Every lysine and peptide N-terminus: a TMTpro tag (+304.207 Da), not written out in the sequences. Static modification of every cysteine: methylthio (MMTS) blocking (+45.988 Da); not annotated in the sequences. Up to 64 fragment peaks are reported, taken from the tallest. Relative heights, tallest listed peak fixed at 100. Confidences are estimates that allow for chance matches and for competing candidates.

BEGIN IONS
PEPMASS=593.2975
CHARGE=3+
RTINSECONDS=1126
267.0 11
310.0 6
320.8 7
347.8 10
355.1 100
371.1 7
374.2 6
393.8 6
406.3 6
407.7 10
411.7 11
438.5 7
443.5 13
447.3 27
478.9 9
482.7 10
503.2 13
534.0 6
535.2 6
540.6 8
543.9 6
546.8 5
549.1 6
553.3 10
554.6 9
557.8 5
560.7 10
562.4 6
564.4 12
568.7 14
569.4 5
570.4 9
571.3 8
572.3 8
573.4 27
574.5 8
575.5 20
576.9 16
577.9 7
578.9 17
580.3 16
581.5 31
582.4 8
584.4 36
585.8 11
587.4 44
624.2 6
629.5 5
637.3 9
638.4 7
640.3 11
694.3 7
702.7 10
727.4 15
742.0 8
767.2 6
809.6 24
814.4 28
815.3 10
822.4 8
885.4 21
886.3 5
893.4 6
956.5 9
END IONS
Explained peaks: 374.2 -> y(3) +QAR; 503.2 -> y(4) +E; 640.3 -> y(5) +H; 320.8 -> y(5)++; 727.4 -> y(6) +S; 814.4 -> y(7) +S; 407.7 -> y(7)++; 885.4 -> y(8) +A; 443.5 -> y(8)++; 956.5 -> y(9) +A; 478.9 -> y(9)++; 406.3 -> b(1) +T; 580.3 -> b(3) +SS; 637.3 -> b(4) +G; 694.3 -> b(5) +G; 822.4 -> b(6) +Q; 893.4 -> b(7) +A; 447.3 -> b(7)++; 482.7 -> b(8)++ +A; 702.7 -> b(12)++; 587.4 -> precursor-H2O+++; 815.3 -> y(7) iso1; 886.3 -> y(8) iso1
Plausible peptides:
* TSSGGQAASSHEQAR	0.99
PTMs: only the fixed ones | Chemical formula: C64[13C]7H117N23[15N]2O28 | Monoisotopic mass: 1776.8675 Da | Explained intensity: 36% | Source protein: Filaggrin (FLG, P20930) | Neutral mass: 1776.871 Da | Specificity: one end was not made by the enzyme | Residues the ladder does not order: Q13-R15

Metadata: Source species: Homo sapiens. Sample details: strain: neuroblastoma cell line expressing inducible ALK-BirA*; material: cells; extract: streptavidin pull-down of biotinylated proteins. enzyme=trypsin. The mass spectrometer used was Orbitrap Fusion Lumos, with CID as the fragmentation method. Fragment tolerance: 0.5 m/z.